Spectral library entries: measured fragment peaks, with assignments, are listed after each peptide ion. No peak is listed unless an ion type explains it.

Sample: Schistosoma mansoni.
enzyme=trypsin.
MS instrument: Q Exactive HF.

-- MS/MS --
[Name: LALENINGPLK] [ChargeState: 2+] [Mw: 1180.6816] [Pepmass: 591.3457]
# 质荷比	相对强度 (%)	归属
84.081	10	imm. K-NH3
86.096	100	imm. L/I
87.055	2	imm. N
102.055	3	imm. E
129.102	8	y_1-H2O
130.086	6	y_1-NH3
147.112	7	y_1
157.133	11	a_2
185.128	10	b_2
357.249	2	y_3
414.270	3	y_4
511.288	2	y_5-NH3
528.314	7	y_5
641.397	3	y_6
755.440	9	y_7
884.485	12	y_8
997.568	9	y_9
Chance of being right: 99%

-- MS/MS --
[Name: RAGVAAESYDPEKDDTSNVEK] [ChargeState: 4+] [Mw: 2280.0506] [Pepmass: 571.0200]
# 质荷比	相对强度 (%)	归属
199.107	10	PE-CO internal
223.107	35	SY-CO internal
227.102	14	PE internal
251.102	10	SY internal
258.144	27	y_2-H2O
279.098	5	YD internal
285.167	7	b_3
355.198	5	PEK internal
356.239	27	a_4
366.130	6	SYD internal
375.224	5	y_3
384.234	53	b_4
427.277	43	a_5
455.271	100	b_5
470.223	5	DPEK internal
498.313	38	a_6
526.309	68	b_6
576.297	6	y_5
585.251	7	PEKDD internal
622.297	16	y_11-H2O^2+
627.357	16	a_7
655.351	40	b_7
677.345	15	y_6
714.389	5	a_8
724.369	16	b_8-H2O
742.383	7	b_8
907.394	26	y_8
1035.494	27	y_9
1261.586	71	y_11
Chance of being right: 99%